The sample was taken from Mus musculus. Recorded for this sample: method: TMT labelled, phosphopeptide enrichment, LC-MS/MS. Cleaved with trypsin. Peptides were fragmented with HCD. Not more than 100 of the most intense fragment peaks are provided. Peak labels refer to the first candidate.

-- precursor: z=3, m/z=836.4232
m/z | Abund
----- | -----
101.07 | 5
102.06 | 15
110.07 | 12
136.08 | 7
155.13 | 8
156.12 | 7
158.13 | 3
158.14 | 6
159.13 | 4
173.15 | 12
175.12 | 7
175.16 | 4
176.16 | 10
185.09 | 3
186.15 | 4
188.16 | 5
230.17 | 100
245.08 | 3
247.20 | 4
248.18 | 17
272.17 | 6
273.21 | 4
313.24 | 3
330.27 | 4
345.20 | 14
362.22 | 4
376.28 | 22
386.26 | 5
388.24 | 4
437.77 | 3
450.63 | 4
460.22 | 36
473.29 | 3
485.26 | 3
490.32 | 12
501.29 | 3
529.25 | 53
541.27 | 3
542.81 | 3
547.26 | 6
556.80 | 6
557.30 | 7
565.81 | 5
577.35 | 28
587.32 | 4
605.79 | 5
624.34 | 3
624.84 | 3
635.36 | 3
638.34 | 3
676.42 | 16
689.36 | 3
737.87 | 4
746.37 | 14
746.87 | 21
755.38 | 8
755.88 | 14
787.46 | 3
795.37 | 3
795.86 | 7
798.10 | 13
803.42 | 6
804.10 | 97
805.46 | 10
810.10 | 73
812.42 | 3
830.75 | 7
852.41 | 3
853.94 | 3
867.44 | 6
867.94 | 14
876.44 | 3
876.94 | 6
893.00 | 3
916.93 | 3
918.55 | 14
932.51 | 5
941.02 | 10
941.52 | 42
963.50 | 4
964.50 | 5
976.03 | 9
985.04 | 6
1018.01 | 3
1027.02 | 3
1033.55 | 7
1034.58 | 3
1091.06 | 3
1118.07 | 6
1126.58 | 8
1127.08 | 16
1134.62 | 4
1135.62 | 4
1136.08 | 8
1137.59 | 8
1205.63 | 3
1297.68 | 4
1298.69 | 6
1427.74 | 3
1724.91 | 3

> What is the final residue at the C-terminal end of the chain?
K (lysine).

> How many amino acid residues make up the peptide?
The peptide has 15 residues.

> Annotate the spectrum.
y1: 376.28
y2: 490.32
y3: 577.35
y4: 676.42
y5: 805.46
y6: 918.55
y8: 1134.62
y9: 1297.68
y12++: 941.02
b1: 345.20
b2: 460.22
b5++: 541.27
b6++: 605.79
b9++: 795.37
y2-NH3: 473.29
y5-H2O: 787.46
y12-NH3++: 932.51
b3-H3PO4: 529.25
b6-H3PO4++: 556.80
b7-H3PO4++: 638.34
b9-H3PO4++: 746.37
b11-H3PO4++: 867.44
precursor-NH3+++: 830.75
internal PK(+229.16)EYTD: 963.50
imm(E): 102.06
imm(Y): 136.08
whole tag: 230.17
b6-H3PO4++ iso1: 557.30
b9-H3PO4++ iso1: 746.87
internal PK(+229.16)EYTD iso1: 964.50
y8 iso1: 1135.62
y9 iso1: 1298.69

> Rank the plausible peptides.
#1 (+229.16)-DDS(+79.97)PK(+229.16)EYTDLEVSNK(+229.16) [firm, 99%]

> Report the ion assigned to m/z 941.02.
The peak at m/z 941.02 belongs to y12++, i.e. the last 12 residues (PKEYTDLEVSNK), charge 2+.

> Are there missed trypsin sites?
1: after K5.